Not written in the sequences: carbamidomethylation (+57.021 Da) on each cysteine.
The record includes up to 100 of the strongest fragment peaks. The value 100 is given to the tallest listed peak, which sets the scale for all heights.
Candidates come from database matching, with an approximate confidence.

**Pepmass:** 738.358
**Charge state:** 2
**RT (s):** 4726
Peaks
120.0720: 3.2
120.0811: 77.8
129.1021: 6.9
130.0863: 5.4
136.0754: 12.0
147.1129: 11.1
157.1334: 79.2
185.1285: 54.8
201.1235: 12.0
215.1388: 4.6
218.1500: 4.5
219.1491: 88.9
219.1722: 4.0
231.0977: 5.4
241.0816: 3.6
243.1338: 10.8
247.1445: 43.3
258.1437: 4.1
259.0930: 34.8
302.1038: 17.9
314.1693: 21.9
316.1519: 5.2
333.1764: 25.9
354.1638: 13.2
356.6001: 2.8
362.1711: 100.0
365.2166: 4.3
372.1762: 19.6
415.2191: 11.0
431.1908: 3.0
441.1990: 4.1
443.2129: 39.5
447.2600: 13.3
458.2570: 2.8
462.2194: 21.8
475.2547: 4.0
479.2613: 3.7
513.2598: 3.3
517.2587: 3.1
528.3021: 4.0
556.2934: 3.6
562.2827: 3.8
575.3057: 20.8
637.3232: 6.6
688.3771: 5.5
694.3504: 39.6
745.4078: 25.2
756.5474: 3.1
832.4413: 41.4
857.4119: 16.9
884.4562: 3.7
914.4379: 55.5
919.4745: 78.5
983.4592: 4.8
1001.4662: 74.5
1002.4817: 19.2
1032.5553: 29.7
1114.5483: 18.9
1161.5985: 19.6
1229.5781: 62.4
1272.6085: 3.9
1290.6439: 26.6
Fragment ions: 147.1129 y1+ +K; 218.1500 y2+ +A; 365.2166 y3+ +F; 479.2613 y4+ +N; 637.3232 y6+ +GT; 694.3504 y7+ +G; 857.4119 y8+ +Y; 914.4379 y9+ +G; 1001.4662 y10+ +S; 1114.5483 y11+ +L; 1229.5781 y12+ +D; 247.1445 b2+ +FV; 362.1711 b3+ +D; 475.2547 b4+ +L; 562.2827 b5+ +S; 129.1021 y1-H2O+; 130.0863 y1-NH3+; 201.1235 y2-NH3+; 983.4592 y10-H2O+; 219.1491 a2+; 447.2600 a4+; 258.1437 internal-LSG; 316.1519 internal-DLS; 415.2191 internal-VDLS; 120.0811 imm. F; 136.0754 imm. Y
Candidate peptides:
1. FVDLSGYGGTNFAK (confidence 0.90)
Formula: C68H98N16O21; Calculated monoisotopic mass: 1474.7092 Da; Cleavages seen: 11 of 13; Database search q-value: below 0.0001; From protein: Isopentenyl-diphosphate delta-isomerase (fni, A0A3Q8CYF2); Location: 206-219; Precursor neutral mass: 1474.701 Da; Residues the ladder does not order: F1-V2, G9-T10
Another precursor seems to contribute: AIEELSSGILEGEK, charge 2, m/z 737.89; its peaks: 185.1285 b2+; 314.1693 b3+; 333.1764 y3+; 443.2129 b4+; 462.2194 y4+; 556.2934 b5+; 575.3057 y5+; 745.4078 y7+; 832.4413 y8+; 919.4745 y9+; 1032.5553 y10+; 1161.5985 y11+; 1290.6439 y12+

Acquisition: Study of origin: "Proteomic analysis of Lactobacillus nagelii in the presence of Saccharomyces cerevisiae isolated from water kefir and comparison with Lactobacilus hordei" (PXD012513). Experimental condition: organism: Liquorilactobacillus hordei; strain: TMW 1.1822; material: whole culture cells; treatment: none (single culture); time: 10 hour; medium: water kefir medium. The digest was prepared with trypsin. Instrument: Q Exactive HF, HCD.